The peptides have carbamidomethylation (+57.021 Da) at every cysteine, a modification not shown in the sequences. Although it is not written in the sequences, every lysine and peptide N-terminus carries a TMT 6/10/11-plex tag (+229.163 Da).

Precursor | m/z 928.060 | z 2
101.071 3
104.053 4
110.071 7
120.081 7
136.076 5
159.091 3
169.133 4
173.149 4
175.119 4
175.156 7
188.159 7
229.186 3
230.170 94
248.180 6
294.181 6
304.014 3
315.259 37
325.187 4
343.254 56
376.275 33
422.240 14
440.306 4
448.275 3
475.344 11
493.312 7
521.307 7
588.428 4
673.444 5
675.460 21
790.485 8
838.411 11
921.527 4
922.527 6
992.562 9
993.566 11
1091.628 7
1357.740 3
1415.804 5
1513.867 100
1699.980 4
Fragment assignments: 230.17 (cleaved tag), 343.25 (b(1)), 315.26 (a(1)), 376.28 (y(1)), 675.46 (y(4)), 422.24 (internal PPVQ), 475.34 (y(2)), 992.56 (y(7)), 790.49 (y(5)), 521.31 (internal PPVQV), 1091.63 (y(8)), 294.18 (internal PPV), 1415.80 (y(11)), 440.31 (b(2)), 588.43 (y(3)), 325.19 (internal PVQ), 104.05 (immonium M), 921.53 (y(6)), 101.07 (immonium Q)
Peptide: LPPVQVAMDSLVK [almost certain]
Matched intensity: 61% | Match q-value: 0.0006 | Source protein: Hydroxyacid-oxoacid transhydrogenase, mitochondrial (ADHFE1, Q8IWW8) | Protein positions: 87-99 | Organism: Homo sapiens

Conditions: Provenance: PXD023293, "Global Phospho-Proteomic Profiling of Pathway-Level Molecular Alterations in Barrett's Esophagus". organism=Homo sapiens. The sample: material: esophageal biopsy; multiplexed: Barrett's esophagus, paired adjacent normal and non-Barrett's control biopsies. For digestion, trypsin was used. Instrument for these spectra: Q Exactive HF-X. Note that fragments of known charge are reported as if singly charged.